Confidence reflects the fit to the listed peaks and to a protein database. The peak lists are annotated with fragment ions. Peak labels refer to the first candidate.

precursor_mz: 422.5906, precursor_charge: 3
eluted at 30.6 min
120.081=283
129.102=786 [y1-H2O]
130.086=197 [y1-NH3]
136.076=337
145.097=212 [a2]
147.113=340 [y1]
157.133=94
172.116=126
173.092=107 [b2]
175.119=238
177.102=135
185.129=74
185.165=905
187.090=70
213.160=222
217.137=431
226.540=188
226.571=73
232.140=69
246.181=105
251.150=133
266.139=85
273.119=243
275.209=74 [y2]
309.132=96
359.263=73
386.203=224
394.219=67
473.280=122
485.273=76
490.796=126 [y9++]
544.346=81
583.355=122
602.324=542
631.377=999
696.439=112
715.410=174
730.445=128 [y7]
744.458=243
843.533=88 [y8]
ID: TAIHIAEAALKK
Estimated probability: 90%
Molecular formula: C57H100N16O16 | Monoisotopic mass: 1264.7503 Da | Share of listed intensity explained: 23% | Protein: Uncharacterized protein (Ferpe_0829, H9UBQ2) | Peptide ends: one end was not made by the enzyme | Residues whose order the peaks leave open: T1-A2, A6-L10

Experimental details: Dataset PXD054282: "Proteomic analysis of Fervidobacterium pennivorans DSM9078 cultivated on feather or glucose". Sample source (organism): Fervidobacterium pennivorans DSM 9078. Recorded for this sample: strain: DSM 9078; genome: CP003260. Digested with trypsin. The experiment used Orbitrap Exploris 480 as its mass spectrometer.